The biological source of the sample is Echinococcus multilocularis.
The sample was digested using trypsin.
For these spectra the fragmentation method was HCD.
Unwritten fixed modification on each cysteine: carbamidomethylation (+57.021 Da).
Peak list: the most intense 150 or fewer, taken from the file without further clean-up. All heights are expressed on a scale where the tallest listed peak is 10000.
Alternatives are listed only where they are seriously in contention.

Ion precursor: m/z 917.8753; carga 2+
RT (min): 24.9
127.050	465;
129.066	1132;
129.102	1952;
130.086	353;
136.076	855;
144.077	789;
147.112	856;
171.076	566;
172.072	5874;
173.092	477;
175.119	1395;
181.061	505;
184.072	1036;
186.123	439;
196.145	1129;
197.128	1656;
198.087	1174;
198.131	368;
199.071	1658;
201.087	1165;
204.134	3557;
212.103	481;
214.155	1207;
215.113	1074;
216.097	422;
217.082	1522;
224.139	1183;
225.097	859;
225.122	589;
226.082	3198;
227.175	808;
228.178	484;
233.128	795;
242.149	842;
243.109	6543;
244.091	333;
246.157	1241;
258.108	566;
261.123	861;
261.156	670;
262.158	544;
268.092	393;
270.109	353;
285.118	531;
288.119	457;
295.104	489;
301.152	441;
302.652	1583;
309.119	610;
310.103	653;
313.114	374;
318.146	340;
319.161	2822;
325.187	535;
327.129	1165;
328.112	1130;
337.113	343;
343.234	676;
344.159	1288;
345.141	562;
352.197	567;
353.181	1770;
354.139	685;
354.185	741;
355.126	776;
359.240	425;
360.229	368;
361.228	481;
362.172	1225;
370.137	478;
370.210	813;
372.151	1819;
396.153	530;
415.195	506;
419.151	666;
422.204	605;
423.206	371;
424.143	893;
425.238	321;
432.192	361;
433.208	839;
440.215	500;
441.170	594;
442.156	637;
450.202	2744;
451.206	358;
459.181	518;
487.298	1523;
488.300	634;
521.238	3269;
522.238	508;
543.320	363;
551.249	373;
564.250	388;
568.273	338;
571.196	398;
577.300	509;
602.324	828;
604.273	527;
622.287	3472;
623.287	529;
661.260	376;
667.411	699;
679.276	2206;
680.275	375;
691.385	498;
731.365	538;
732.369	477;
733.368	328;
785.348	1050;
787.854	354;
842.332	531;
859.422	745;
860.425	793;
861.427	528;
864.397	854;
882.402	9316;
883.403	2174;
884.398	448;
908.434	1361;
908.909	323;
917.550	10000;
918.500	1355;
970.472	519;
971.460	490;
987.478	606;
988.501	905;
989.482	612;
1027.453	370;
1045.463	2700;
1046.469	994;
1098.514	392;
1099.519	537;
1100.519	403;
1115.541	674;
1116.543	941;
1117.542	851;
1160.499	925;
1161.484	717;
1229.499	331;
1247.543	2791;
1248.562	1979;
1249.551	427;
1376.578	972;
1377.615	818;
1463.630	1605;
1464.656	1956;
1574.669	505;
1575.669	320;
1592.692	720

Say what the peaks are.
147.112 y1
204.134 y2
319.161 y3
450.202 y4
521.238 y5
622.287 y6
785.348 y7
882.402 y8
1045.463 y9
1160.499 y10
1376.578 y12
172.072 b2
243.109 b3
372.151 b4
459.181 b5
129.102 y1-18
130.086 y1-17
186.123 y2-18
301.152 y3-18
432.192 y4-18
604.273 y6-18
864.397 y8-18
1027.453 y9-18
225.097 b3-18
226.082 b3-17
354.139 b4-18
355.126 b4-17
441.170 b5-18
442.156 b5-17
571.196 b6-17
144.077 a2
215.113 a3
129.066 int. GA
173.092 int. TA
199.071 int. ES-18
201.087 int. AE
217.082 int. ES
233.128 int. YP-28
258.108 int. GAE
261.123 int. YP
270.109 int. AES-18
288.119 int. AES
344.159 int. PYT-18
345.141 int. GAES
362.172 int. PYT
433.208 int. PYTA
564.250 int. PYTAM
679.276 int. PYTAMD
136.076 imm Y
451.206 y4 M+1
522.238 y5 M+1
623.287 y6 M+1
680.275 int. PYTAMD M+1
883.403 y8 M+1
884.398 y8 M+2
1046.469 y9 M+1

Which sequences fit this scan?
{"NGAESESDYPYTAMDGK": "high, 99%"}
Likely interfering peptide: QLQSEMQQQEDQIAR, charge 2, m/z 916.43; its peaks: y1 175.119, b2 242.149, y2 246.157, y3 359.240, b3 370.210, y4 487.298, y5 602.324, y6 731.365, y7 859.422, y9 1115.541